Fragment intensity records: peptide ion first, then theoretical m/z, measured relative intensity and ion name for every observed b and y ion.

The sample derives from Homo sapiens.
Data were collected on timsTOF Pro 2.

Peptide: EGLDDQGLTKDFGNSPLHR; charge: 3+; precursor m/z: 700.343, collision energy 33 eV
(785.410, 999) "y14++"
(900.437, 913) "y16++"
(636.328, 700) "y11++"
(842.924, 674) "y15++"
(522.315, 457) "y4"
(692.870, 420) "y12++"
(300.155, 389) "b3"
(390.709, 362) "y7++"
(425.262, 335) "y3"
(305.177, 312) "y5++"
(723.390, 312) "y6"
(894.426, 307) "b17++"
(609.347, 303) "y5"
(828.373, 262) "b8"
(415.182, 212) "b4"
(715.289, 208) "b7"
(962.955, 203) "b18++"
(1042.506, 203) "y9"
(780.411, 194) "y7"
(927.480, 185) "y8"
(530.209, 136) "b5"
(1172.543, 131) "b11"
(929.421, 118) "b9"
(658.268, 113) "b6"
(721.381, 108) "y13++"
(1170.601, 59) "y10"
(312.178, 50) "y2"
(985.490, 45) "y18++"

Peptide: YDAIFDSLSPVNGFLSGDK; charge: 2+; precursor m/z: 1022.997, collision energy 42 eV
(406.193, 999) "y4"
(1120.563, 865) "y11"
(1435.706, 762) "y14"
(725.314, 659) "b6"
(1012.462, 618) "b9"
(925.430, 525) "b8"
(837.410, 433) "y8"
(1033.531, 268) "y10"
(812.346, 113) "b7"

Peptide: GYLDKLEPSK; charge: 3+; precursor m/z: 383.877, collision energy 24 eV
(573.324, 999) "y5"
(408.727, 925) "y7++"
(351.213, 816) "y6++"
(816.446, 712) "y7"
(465.269, 366) "y8++"
(502.258, 341) "b9++"
(701.419, 336) "y6"
(331.198, 321) "y3"
(819.425, 307) "b7"
(690.382, 198) "b6"
(460.240, 143) "y4"

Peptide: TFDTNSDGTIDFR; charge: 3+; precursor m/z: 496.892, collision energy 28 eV
(708.367, 999) "y6"
(412.201, 727) "y7++"
(651.346, 727) "y5"
(823.394, 711) "y7"
(322.187, 647) "y2"
(465.198, 647) "b4"
(563.262, 631) "y10++"
(1125.517, 607) "y10"
(910.427, 543) "y8"
(666.273, 431) "b6"
(437.214, 360) "y3"
(1052.453, 344) "b10"
(550.298, 232) "y4"

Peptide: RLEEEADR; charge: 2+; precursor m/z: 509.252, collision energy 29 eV
(361.183, 999) "y3"
(490.226, 940) "y4"
(619.268, 923) "y5"
(843.384, 914) "b7"
(657.320, 863) "b5"
(528.278, 643) "b4"
(861.395, 593) "y7"
(748.311, 406) "y6"
(399.235, 254) "b3"
(728.357, 203) "b6"

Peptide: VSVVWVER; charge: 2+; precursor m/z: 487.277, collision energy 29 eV
(688.378, 999) "y5"
(589.309, 857) "y4"
(403.230, 467) "y3"
(874.478, 449) "y7"
(787.446, 431) "y6"
(304.162, 245) "y2"
(385.245, 68) "b4"
(571.324, 32) "b5"

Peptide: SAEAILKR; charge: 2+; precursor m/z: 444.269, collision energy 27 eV
(729.462, 999) "y6"
(600.419, 772) "y5"
(529.382, 504) "y4"
(416.298, 320) "y3"
(303.214, 268) "y2"
(800.499, 220) "y7"
(713.419, 140) "b7"
(472.240, 126) "b5"
(288.119, 117) "b3"
(359.156, 88) "b4"
(585.324, 47) "b6"

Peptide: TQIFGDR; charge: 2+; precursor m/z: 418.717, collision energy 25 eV
(607.320, 999) "y5"
(494.236, 543) "y4"
(735.378, 344) "y6"
(347.167, 264) "y3"
(343.198, 148) "b3"
(230.114, 124) "b2"